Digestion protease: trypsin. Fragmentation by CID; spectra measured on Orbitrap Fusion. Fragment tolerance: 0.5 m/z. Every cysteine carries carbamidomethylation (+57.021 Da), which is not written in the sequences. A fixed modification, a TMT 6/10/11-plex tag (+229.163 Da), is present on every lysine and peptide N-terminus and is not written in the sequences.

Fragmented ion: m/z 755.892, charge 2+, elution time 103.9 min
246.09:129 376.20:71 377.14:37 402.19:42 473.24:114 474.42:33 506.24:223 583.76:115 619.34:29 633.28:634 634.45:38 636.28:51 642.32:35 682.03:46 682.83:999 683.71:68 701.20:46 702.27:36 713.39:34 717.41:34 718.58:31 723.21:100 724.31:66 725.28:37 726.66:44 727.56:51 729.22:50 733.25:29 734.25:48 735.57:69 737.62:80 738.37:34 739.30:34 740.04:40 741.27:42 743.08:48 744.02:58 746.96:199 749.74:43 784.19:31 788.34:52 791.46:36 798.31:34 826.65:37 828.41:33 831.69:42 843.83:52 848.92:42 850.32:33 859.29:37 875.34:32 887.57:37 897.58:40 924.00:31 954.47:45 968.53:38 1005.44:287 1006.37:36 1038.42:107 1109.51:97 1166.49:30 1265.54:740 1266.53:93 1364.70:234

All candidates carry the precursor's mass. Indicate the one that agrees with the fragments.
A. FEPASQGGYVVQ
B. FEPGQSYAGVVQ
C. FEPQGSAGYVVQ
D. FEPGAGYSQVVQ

Candidate B: FEPGQSYAGVVQ. How many b and y ions does each candidate match? 7 for A, 15 for B, 11 for C and 11 for D.

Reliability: very high
Assignments: [(246.09, "y2"), (377.14, "b1"), (402.19, "y4"), (473.24, "y5"), (474.42, "y5 M+1"), (506.24, "b2"), (619.34, "y6-NH3"), (636.28, "y6"), (642.32, "b4-H2O"), (723.21, "y7"), (746.96, "prec-H2O++"), (788.34, "b5"), (875.34, "b6"), (1005.44, "y10"), (1006.37, "y10 M+1"), (1038.42, "b7"), (1109.51, "b8"), (1166.49, "b9"), (1265.54, "b10"), (1266.53, "b10 M+1"), (1364.70, "b11")]